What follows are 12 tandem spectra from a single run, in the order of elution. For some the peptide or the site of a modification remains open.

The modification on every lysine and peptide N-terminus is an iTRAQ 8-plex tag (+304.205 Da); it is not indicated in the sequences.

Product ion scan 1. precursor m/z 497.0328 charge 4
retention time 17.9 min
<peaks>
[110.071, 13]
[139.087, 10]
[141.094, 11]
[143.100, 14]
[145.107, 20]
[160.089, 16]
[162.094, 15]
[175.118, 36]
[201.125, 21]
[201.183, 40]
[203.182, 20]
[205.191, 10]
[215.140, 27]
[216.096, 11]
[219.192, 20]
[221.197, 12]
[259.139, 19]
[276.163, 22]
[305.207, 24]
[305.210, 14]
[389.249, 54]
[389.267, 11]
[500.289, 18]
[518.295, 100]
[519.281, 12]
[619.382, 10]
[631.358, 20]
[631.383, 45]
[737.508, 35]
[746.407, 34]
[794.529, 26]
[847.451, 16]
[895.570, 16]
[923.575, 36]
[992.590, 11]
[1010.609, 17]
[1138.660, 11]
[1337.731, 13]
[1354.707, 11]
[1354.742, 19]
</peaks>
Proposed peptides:
1. KGESQTDIEITR: 99%
Mass error: -1.5 ppm; Bonds covered: 11 of 11; Species: Felis catus
Assignments: 175.118 = y(1), 215.140 = internal IT, 216.096 = internal SQ, 259.139 = y(2)-NH3, 276.163 = y(2), 305.210 = cleaved tag, 389.249 = y(3), 500.289 = y(4)-H2O, 518.295 = y(4), 631.383 = y(5), 737.508 = b(1), 746.407 = y(6), 794.529 = b(2), 847.451 = y(7), 895.570 = a(3), 923.575 = b(3), 992.590 = b(4)-H2O, 1010.609 = b(4), 1138.660 = b(5), 1337.731 = b(7)-NH3, 1354.742 = b(7)

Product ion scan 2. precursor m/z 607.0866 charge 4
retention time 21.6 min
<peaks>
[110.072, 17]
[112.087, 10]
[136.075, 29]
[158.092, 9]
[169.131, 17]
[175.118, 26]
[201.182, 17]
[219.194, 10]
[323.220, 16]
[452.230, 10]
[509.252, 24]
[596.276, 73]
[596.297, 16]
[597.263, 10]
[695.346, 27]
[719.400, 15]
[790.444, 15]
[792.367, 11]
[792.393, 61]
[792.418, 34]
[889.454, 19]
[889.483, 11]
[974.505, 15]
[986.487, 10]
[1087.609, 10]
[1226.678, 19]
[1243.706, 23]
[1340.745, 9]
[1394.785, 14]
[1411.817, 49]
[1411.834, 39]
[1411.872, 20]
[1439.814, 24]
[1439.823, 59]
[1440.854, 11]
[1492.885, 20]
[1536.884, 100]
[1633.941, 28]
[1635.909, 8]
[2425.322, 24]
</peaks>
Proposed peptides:
1. REEAPSLRPVPPPVSGGGYR: 99%
Mass error: -0.3 ppm; Bonds covered: 14 of 19; Species: Felis catus
Assignments: 112.087 = imm. R-NH3, 136.075 = imm. Y, 158.092 = y(1)-NH3, 175.118 = y(1), 452.230 = y(4), 509.252 = y(5), 596.276 = y(6), 695.346 = y(7), 719.400 = b(3), 790.444 = b(4), 792.393 = y(8), 889.454 = y(9), 974.505 = b(6), 986.487 = y(10), 1087.609 = b(7), 1226.678 = b(8)-NH3, 1243.706 = b(8), 1340.745 = b(9), 1411.834 = a(10), 1439.823 = b(10), 1536.884 = b(11), 1633.941 = b(12), 1635.909 = y(16), 2425.322 = prec

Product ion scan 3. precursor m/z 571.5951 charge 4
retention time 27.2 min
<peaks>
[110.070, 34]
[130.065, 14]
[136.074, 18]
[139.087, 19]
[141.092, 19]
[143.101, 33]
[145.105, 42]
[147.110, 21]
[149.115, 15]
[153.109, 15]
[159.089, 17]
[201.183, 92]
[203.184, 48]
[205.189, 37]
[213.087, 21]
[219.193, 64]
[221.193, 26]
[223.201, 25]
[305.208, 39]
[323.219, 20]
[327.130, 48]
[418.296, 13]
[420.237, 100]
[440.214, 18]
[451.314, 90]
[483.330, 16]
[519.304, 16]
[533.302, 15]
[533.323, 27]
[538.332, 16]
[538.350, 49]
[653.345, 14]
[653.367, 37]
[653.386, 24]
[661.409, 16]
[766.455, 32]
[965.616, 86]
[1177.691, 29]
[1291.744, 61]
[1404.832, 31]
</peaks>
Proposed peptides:
1. DIKPDNLLLDSK: 99%
Mass error: -4.4 ppm; Bonds covered: 10 of 11; Species: Felis catus
Assignments: 327.130 = internal PDN, 420.237 = b(1), 440.214 = internal PDNL, 451.314 = y(1), 533.323 = b(2), 538.350 = y(2), 653.386 = y(3), 766.455 = y(4), 965.616 = b(3), 1177.691 = b(5), 1291.744 = b(6), 1404.832 = b(7)

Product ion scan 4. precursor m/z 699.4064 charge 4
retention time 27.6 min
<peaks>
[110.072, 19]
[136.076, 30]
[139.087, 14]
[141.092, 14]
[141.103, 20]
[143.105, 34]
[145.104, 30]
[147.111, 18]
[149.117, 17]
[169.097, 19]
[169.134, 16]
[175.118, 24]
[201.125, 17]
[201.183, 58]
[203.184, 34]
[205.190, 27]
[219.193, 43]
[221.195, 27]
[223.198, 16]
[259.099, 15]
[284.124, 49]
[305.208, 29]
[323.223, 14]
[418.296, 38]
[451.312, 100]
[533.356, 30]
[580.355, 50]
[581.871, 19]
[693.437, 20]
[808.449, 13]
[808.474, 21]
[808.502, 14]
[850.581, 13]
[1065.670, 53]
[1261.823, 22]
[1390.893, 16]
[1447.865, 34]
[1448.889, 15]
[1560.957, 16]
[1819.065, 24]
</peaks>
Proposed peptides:
1. LKTNPVEGLSGNPADLEK: 99%
Mass error: -1.4 ppm; Bonds covered: 12 of 17; Species: Felis catus
Assignments: 141.103 = internal PA-CO, 169.097 = internal PA, 284.124 = internal PAD, 418.296 = b(1), 451.312 = y(1), 533.356 = b(4)²⁺, 580.355 = y(2), 581.871 = b(5)²⁺, 693.437 = y(3), 808.474 = y(4), 850.581 = b(2), 1065.670 = b(4), 1261.823 = b(6), 1447.865 = b(8), 1560.957 = b(9), 1819.065 = b(12)

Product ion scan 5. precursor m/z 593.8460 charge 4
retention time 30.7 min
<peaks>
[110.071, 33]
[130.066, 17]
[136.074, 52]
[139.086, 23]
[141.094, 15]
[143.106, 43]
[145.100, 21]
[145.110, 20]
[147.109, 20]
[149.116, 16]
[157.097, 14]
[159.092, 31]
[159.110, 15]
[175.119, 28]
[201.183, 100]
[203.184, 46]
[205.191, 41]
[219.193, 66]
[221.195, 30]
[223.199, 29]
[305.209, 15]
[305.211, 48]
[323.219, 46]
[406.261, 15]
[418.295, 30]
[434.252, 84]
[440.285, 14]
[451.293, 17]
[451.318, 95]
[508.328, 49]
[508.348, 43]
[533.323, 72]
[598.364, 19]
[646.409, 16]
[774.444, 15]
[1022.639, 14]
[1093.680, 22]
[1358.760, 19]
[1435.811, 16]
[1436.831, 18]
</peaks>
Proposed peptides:
1. LGKDAVEDLESVGK: 90%
Mass error: -7.5 ppm; Bonds covered: 6 of 13; Species: Homo sapiens
Assignments: 305.211 = cleaved tag, 418.295 = b(1), 451.318 = y(1), 508.348 = y(2), 1022.639 = b(4), 1093.680 = b(5), 1436.831 = b(8)

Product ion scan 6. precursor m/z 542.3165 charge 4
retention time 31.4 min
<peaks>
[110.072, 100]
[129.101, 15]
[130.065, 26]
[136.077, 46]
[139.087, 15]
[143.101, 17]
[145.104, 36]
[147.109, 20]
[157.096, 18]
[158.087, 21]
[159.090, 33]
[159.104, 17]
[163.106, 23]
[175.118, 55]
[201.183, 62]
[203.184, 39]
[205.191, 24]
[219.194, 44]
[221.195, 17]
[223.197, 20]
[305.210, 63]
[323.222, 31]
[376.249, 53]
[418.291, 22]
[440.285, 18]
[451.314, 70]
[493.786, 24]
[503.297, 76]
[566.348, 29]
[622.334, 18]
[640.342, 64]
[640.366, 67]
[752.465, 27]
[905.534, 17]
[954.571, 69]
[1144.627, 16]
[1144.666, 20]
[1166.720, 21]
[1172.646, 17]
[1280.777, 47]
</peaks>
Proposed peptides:
1. APIRPDIVNFVHTNLR: 90%
Mass error: -0.3 ppm; Bonds covered: 7 of 15; Species: Felis catus
Assignments: 110.072 = imm. H, 175.118 = y(1), 305.210 = cleaved tag, 376.249 = b(1), 503.297 = y(4), 622.334 = y(5)-H2O, 640.342 = y(5), 954.571 = b(6), 1166.720 = b(8), 1280.777 = b(9)

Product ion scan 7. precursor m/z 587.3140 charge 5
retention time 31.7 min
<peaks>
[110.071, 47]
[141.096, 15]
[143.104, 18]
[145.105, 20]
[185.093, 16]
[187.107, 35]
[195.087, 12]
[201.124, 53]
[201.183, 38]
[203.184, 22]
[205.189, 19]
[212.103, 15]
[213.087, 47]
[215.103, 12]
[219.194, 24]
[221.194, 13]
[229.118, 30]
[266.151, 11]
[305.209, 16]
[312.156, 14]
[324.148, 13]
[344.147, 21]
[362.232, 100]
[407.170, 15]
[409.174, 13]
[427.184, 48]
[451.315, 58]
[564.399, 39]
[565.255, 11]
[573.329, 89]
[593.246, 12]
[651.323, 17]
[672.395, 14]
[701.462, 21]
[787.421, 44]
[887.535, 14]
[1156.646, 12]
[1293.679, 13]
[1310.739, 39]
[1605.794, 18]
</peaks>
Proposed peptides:
1. GPNVDIDVPDVDVHGPDWHLK: 99%
Mass error: -0.1 ppm; Bonds covered: 9 of 20; Species: Felis catus
Assignments: 110.071 = imm. H, 185.093 = internal PD-CO, 187.107 = internal VD-CO, 195.087 = internal HG, 201.124 = internal DI-CO, 212.103 = internal PN, 213.087 = internal PD, 215.103 = internal VD, 229.118 = internal DI, 305.209 = cleaved tag, 312.156 = internal DVP, 362.232 = b(1), 451.315 = y(1), 564.399 = y(2), 573.329 = b(3), 672.395 = b(4), 701.462 = y(3), 787.421 = b(5), 887.535 = y(4), 1156.646 = y(7)

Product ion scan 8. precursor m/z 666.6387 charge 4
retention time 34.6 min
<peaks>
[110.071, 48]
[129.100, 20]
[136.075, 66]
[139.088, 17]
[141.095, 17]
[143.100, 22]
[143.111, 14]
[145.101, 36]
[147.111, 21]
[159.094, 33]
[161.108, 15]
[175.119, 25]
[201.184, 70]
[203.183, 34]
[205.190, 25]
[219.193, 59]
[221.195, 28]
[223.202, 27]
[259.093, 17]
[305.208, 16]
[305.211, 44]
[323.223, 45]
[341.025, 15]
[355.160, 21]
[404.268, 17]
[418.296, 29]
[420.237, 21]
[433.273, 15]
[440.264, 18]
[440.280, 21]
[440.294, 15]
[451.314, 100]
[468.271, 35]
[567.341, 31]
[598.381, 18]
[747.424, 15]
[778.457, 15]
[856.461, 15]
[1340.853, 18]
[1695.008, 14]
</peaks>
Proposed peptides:
1. IKIEFTPEQIEEFK: 90%
Mass error: -3.5 ppm; Bonds covered: 6 of 13; Species: Felis catus
Assignments: 305.211 = cleaved tag, 418.296 = b(1), 451.314 = y(1), 598.381 = y(2), 856.461 = y(4), 1340.853 = b(6), 1695.008 = b(9)

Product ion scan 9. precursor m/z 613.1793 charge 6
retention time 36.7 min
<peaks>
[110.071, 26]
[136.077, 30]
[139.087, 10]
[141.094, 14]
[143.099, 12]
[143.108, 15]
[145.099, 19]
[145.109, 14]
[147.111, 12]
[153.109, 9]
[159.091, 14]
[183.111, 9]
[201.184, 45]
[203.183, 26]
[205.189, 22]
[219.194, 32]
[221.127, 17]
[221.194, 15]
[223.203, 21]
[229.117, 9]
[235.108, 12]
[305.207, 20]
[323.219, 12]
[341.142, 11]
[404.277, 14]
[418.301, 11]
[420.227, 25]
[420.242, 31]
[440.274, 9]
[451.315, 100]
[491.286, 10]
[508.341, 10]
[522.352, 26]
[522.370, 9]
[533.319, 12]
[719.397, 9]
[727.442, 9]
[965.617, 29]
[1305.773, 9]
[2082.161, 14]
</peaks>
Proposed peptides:
1. DLKPENLLIDHQGYIQVTDFGFAK: 90%
Mass error: +1.0 ppm; Bonds covered: 7 of 23; Species: Felis catus
Assignments: 110.071 = imm. H, 136.077 = imm. Y, 341.142 = internal PEN, 420.242 = b(1), 451.315 = y(1), 522.352 = y(2), 533.319 = b(2), 965.617 = b(3), 1305.773 = b(6), 2082.161 = b(13)

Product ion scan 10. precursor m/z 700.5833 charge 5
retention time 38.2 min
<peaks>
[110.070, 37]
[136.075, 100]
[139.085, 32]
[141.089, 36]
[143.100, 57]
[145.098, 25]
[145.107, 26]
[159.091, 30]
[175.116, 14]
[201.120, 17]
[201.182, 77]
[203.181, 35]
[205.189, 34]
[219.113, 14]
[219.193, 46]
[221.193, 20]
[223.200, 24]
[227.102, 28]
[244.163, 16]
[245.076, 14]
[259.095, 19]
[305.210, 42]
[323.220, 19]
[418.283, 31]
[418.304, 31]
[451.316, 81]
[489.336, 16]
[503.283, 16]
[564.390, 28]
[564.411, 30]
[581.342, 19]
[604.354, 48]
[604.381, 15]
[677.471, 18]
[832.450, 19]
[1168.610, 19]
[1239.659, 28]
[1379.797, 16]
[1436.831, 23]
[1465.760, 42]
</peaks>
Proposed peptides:
1. LADIDKDGMLDDEEFALANHLIK: 90%
Mass error: -1.2 ppm; Bonds covered: 7 of 22; Species: Felis catus
Assignments: 110.070 = imm. H, 418.304 = b(1), 451.316 = y(1), 489.336 = b(2), 564.411 = y(2), 604.354 = b(3), 832.450 = b(10)-NH3²⁺, 1379.797 = b(7), 1436.831 = b(8)

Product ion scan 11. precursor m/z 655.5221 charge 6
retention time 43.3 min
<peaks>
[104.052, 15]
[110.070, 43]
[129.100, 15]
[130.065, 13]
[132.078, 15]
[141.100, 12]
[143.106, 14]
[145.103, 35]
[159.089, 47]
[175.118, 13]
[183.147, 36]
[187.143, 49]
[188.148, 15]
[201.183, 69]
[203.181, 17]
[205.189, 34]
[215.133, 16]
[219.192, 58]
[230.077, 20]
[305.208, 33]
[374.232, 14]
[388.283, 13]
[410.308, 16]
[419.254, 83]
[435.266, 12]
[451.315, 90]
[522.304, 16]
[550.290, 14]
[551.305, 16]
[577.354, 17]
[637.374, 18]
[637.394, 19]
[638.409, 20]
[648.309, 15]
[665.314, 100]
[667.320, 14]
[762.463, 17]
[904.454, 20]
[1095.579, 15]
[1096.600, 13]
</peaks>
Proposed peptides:
1. NMDPLNDNIATLLHQSSDKFVSELWK: 60%
2. another sequence or form: 40%
Assignments: 104.052 = imm. M, 110.070 = imm. H, 159.089 = imm. W, 305.208 = cleaved tag, 419.254 = b(1), 451.315 = y(1), 522.304 = a(2), 550.290 = b(2), 637.394 = y(2), 665.314 = b(3)

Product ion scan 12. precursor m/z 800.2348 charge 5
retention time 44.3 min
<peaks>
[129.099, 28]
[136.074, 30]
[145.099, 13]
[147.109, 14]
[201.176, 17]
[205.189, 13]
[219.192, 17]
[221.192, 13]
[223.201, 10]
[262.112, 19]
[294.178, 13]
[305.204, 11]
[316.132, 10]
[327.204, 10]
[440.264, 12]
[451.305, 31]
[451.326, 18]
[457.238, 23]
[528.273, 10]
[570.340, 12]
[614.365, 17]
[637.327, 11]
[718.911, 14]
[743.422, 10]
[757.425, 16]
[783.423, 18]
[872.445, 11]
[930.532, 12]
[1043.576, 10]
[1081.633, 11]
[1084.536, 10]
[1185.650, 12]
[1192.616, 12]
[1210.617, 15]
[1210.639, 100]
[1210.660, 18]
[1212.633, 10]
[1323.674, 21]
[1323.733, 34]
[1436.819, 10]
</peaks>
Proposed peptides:
1. RLEAAYSDLLQLLESEKDLEEAEEYK: 60%
2. another sequence or form: 40%
Assignments: 136.074 = imm. Y, 451.326 = y(1), 528.273 = y(6)-NH3²⁺, 718.911 = b(10)²⁺, 743.422 = y(3), 1192.616 = b(8)-H2O, 1210.639 = b(8), 1323.733 = b(9), 1436.819 = b(10)

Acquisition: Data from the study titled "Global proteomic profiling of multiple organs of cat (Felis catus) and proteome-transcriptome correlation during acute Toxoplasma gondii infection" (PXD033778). Sample source (organism): Felis catus. Experimental condition: time: 7 days post-infection. enzyme=trypsin. Instrument: TripleTOF 5600.